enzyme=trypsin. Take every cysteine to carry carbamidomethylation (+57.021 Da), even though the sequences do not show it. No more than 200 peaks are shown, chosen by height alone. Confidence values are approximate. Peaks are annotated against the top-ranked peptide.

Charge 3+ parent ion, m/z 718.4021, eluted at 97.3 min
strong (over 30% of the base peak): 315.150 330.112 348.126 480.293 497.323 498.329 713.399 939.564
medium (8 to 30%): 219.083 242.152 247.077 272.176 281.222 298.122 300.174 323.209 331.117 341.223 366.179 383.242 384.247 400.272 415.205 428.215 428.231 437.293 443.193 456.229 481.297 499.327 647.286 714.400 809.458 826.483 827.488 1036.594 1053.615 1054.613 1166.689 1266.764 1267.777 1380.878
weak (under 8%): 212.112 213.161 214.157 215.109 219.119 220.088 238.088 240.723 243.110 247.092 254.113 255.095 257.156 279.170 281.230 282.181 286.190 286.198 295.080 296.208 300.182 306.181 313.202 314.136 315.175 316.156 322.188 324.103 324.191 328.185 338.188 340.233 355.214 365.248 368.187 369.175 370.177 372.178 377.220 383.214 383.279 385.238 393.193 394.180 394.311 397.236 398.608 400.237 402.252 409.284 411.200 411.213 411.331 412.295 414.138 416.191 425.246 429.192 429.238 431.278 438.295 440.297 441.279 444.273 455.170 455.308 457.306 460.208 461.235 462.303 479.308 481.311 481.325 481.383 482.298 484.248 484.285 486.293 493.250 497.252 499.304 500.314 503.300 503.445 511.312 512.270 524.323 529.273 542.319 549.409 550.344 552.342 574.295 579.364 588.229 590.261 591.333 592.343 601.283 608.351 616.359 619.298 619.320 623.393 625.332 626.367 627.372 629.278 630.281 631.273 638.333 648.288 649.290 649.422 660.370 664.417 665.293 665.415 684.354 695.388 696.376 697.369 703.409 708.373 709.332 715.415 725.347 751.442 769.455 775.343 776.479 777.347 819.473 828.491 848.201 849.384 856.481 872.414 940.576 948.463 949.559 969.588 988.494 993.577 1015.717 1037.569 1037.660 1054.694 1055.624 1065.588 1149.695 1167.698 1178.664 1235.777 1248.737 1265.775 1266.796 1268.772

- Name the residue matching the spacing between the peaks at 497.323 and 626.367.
  A difference of 129.044 is observed; it matches glutamate (E), residue mass 129.043.

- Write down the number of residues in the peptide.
  18 residues.

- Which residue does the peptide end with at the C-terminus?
  That is arginine (R).

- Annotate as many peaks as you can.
  y4 at 497.323; b3 at 348.126; y4 13C at 498.329; y4-17 at 480.293; b3-18 at 330.112; y6 at 713.399; int. WQ at 315.150; y8 at 939.564; y7 at 826.483; y9 at 1053.615; y3-17 at 383.242; int. PPK at 323.209; y10 at 1166.689; b2 at 247.077; b4-18 at 443.193; y9 13C at 1054.613; int. LWQ at 428.231; y7 13C at 827.488; int. QIV at 341.223; int. QI at 242.152; y4-17 13C at 481.297; b5 at 647.286; y6 13C at 714.400; y9-17 at 1036.594; b3-18 13C at 331.117; int. LW at 300.174; y3 at 400.272; a2 at 219.083; y7-17 at 809.458; int. LW-28 at 272.176; y3-17 13C at 384.247; y7 13C2 at 828.491; y11 at 1265.775; y10 13C at 1167.698; b5-18 at 629.278; y11-17 at 1248.737; int. WQ 13C at 316.156; int. IV at 213.161; y2-17 at 286.190; int. SEP at 314.136; a5 at 619.298; y9 13C2 at 1055.624; y6-17 at 696.376; int. LWQ 13C at 429.238; int. QI-28 at 214.157; y5-18 at 608.351; b5-18 13C at 630.281; b6 at 775.343; y5 at 626.367; b5 13C at 648.288; y6-18 at 695.388

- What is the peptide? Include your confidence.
  DMTLWQIVINILSEPPKR
Chance of being right: 99%

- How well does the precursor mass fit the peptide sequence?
  Computed m/z 718.3978, giving +6.0 ppm error.

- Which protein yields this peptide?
  NAD-dependent protein deacetylase sirtuin-1 (SIRT1, Q96EB6), residues 217 to 234.

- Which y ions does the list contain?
  y3, y4, y5, y6, y7, y8, y9, y10 and y11.